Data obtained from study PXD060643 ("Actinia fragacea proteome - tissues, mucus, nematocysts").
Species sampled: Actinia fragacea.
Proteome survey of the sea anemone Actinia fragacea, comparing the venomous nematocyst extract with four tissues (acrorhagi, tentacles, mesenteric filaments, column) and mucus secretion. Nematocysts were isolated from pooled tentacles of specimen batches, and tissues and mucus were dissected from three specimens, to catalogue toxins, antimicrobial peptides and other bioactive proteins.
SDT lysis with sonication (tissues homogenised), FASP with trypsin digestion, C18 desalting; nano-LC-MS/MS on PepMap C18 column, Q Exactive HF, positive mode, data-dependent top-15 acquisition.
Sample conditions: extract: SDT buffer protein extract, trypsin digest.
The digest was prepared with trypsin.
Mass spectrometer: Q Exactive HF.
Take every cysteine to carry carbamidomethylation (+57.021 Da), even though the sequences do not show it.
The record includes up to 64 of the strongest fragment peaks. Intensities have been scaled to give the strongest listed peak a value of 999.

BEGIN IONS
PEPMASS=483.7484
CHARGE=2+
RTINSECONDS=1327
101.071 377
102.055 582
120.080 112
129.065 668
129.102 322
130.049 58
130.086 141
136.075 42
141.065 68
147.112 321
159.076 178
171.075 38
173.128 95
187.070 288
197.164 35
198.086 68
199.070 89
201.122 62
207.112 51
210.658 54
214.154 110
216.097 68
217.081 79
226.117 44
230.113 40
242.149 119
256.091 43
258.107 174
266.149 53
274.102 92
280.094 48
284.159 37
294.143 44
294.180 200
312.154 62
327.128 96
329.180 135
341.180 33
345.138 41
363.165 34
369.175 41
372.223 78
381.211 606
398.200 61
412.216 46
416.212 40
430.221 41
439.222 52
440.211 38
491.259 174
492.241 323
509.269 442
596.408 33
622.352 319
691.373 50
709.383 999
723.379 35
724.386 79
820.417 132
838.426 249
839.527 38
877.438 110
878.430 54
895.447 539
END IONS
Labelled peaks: y(1) +K (147.112), y(2) +F (294.180), y(3) +S (381.211), y(4) +Q (509.269), y(5) +I (622.352), y(6) +S (709.383), y(7) +E (838.426), y(8) +G (895.447), b(2) +AG (129.065), b(3) +E (258.107), b(4) +S (345.138), y(1)-H2O (129.102), y(1)-NH3 (130.086), y(4)-H2O (491.259), y(4)-NH3 (492.241), y(6)-H2O (691.373), y(7)-H2O (820.417), y(8)-H2O (877.438), y(8)-H2O++ (439.222), b(4)-H2O (327.128), b(5)-H2O (440.211), a(2) (101.071), a(3) (230.113), internal GE-CO (159.076), internal SI-CO (173.128), internal GE (187.070), internal QS-H2O (198.086), internal ES-H2O (199.070), internal SI (201.122), internal IQ-CO (214.154), internal QS (216.097), internal ES (217.081), internal IQ (242.149), internal GES-H2O (256.091), internal GES (274.102), internal SIQ (329.180), internal QSF (363.165), internal SIQS (416.212), imm E (102.055), imm F (120.080)
Rank 1: AGESIQSFK
Posterior probability: 0.99
Runners-up: none in contention
Modifications: none | Molecular formula: C42H67N11O15 | Theoretical neutral mass: 965.4818 Da | Explained intensity: 88% | Bond coverage: 8 of 8 | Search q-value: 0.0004 | Source protein: Uncharacterized protein LOC116303960 (LOC116303960, A0A6P8IT64) | Observed mass: 965.482 Da | Termini: one end was not made by the enzyme | Order not shown by the fragments: none